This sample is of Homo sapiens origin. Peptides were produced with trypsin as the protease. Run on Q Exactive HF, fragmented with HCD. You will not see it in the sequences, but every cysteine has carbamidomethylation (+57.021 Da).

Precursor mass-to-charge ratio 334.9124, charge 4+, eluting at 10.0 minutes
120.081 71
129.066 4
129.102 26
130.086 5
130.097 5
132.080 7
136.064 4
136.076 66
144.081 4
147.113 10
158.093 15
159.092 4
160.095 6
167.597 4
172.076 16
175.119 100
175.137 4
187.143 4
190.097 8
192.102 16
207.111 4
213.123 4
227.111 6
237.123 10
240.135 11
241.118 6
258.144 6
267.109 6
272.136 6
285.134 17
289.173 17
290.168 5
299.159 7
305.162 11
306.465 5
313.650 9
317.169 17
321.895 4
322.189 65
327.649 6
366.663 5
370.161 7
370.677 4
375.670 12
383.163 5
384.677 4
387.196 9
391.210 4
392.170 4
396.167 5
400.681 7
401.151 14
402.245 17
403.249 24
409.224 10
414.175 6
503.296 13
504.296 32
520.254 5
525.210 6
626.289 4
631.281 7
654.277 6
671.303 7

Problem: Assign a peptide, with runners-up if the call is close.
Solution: KEEFHEQSFR (99%)

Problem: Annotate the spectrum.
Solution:
175.119  y1
120.081  immonium F
322.189  y2
285.134  int FH
158.093  y1-NH3
240.135  b2-H2O
305.162  y2-NH3
409.224  y3
671.303  b5
400.681  b6++
370.161  b3-NH3
414.175  int EFH
241.118  b2-NH3
258.144  b2
267.109  int HE
327.649  b5-NH3++
654.277  b5-NH3
520.254  y4-NH3
396.167  int EFH-H2O
392.170  b6-NH3++
391.210  y3-H2O

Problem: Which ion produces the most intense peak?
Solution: m/z 175.119, ion y1, the last residue (R), charge 1+.